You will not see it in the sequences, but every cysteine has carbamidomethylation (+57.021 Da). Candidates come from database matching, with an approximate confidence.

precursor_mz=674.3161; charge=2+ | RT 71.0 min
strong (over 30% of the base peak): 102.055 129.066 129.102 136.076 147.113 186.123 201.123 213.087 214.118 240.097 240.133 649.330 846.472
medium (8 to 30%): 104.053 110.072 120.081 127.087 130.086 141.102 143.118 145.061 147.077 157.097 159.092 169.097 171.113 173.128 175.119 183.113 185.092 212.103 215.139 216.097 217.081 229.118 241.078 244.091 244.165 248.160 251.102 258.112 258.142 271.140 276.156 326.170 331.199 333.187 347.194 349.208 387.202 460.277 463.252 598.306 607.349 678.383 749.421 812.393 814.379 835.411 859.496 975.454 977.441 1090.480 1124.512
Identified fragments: y1 at 147.113, y2 at 248.160, y3 at 349.208, y4 at 463.252, y5 at 649.330, y6 at 812.393, y7 at 975.454, y8 at 1090.480, b2 at 145.061, b3 at 258.142, y1-H2O at 129.102, y1-NH3 at 130.086, y3-H2O at 331.199, b3-H2O at 240.133, Imm-Y at 136.076, Imm-W at 159.092
Best hit: GSLDYYWNTTK - 99%
Modifications: none; Calculated monoisotopic mass: 1346.6143 Da; Error: +2.5 ppm; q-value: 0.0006; Measured neutral mass: 1346.618 Da

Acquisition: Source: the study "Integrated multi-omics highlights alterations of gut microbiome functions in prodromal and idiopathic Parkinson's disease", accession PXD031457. Experimental condition: organism: human gut metagenome; material: feces. Proteins were digested with trypsin. Acquired on Q Exactive HF.